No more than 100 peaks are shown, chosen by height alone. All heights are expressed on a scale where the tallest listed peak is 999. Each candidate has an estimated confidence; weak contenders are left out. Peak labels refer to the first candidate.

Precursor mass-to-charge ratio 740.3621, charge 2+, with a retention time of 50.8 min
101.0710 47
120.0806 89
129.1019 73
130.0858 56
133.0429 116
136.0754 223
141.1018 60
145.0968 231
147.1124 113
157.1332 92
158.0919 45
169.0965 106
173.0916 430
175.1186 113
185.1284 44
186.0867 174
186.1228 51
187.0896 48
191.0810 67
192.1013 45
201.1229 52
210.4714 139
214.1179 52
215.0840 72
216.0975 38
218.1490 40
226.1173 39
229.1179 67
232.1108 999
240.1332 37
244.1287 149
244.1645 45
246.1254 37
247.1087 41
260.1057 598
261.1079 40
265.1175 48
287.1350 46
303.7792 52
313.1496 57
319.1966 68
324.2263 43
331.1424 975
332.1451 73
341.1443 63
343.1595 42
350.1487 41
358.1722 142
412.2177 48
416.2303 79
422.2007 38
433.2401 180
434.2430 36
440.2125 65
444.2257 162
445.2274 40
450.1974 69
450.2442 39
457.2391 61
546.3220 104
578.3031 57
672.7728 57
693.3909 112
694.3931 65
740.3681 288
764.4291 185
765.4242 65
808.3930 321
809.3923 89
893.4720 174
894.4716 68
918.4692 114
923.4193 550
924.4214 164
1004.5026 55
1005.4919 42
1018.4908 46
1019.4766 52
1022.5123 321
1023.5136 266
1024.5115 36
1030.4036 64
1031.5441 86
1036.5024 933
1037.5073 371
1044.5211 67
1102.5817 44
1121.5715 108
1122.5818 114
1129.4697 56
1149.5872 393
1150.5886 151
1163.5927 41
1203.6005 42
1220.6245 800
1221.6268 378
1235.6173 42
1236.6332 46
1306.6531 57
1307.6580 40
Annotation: 175.1186: y_1+, 450.2442: y_3+, 578.3031: y_4+, 808.3930: y_6+, 923.4193: y_7+, 1036.5024: y_8+, 1149.5872: y_9+, 1220.6245: y_10+, 260.1057: b_2+, 331.1424: b_3+, 444.2257: b_4+, 158.0919: y_1-NH3+, 1018.4908: y_8-H2O+, 1019.4766: y_8-NH3+, 1203.6005: y_10-NH3+, 133.0429: a_1+, 232.1108: a_2+, 416.2303: a_4+, 740.3681: parent++, 157.1332: internal-AI-CO, 185.1284: internal-AI, 201.1229: internal-ID-CO, 229.1179: internal-ID, 101.0710: Imm-Q, 120.0806: Imm-F, 261.1079: b_2+ isotope, 332.1451: b_3+ isotope, 445.2274: b_4+ isotope, 809.3923: y_6+ isotope, 924.4214: y_7+ isotope, 1037.5073: y_8+ isotope, 1150.5886: y_9+ isotope, 1221.6268: y_10+ isotope
Sequence: C[Carbamidomethyl]VAIIDTEQFQR
Chance of being right: 0.99
Not ruled out: none in contention
Modified residues: carbamidomethylation on C1
Intensity explained: 58%
Backbone bonds with an ion: 8 of 11
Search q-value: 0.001
Measured neutral mass: 1478.710 Da
Peptide ends: one end was not made by the enzyme
Residues whose order the peaks leave open: C1-V2, T7-E8, F10-Q11

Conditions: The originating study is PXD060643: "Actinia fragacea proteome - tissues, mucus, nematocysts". Origin (species): Actinia fragacea. The proteins were cleaved with trypsin. Instrument = Q Exactive HF.